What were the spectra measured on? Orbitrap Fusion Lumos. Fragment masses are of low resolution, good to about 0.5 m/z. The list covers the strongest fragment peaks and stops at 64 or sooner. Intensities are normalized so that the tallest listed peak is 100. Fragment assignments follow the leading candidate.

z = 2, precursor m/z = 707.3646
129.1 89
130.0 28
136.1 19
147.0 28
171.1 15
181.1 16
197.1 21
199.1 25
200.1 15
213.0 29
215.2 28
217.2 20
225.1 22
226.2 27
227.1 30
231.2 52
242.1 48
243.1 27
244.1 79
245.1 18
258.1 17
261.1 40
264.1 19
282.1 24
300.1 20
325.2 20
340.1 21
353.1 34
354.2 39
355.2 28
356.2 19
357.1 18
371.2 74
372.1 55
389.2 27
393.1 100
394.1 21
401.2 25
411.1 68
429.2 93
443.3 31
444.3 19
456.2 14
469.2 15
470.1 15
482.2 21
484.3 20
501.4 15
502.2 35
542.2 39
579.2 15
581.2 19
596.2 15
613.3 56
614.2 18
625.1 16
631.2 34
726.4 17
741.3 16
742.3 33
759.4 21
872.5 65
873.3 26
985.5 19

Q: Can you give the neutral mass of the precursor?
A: M = (m/z − 1.00728) × 2 = 1412.715 Da.

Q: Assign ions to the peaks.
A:
ion	m/z
y1+	147.0
y2+	261.1
y3+	389.2
y4+	502.2
y5+	631.2
y6+	759.4
y7+	872.5
y8+	985.5
b2+	199.1
b3+	300.1
b4+	429.2
b5+	542.2
y1-H2O+	129.1
y2-NH3+	244.1
y3-H2O+	371.2
y4-H2O+	484.3
y5-H2O+	613.3
b2-H2O+	181.1
b3-H2O+	282.1
b4-H2O+	411.1
a2+	171.1
y5-H2O+ isotope	614.2
y7+ isotope	873.3

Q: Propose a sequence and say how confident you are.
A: [Ammonia-loss]-QSTEILQELQNK, probability 99%

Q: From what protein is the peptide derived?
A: Endophilin-A3 (Sh3gl3, O35180), residues 228 to 239.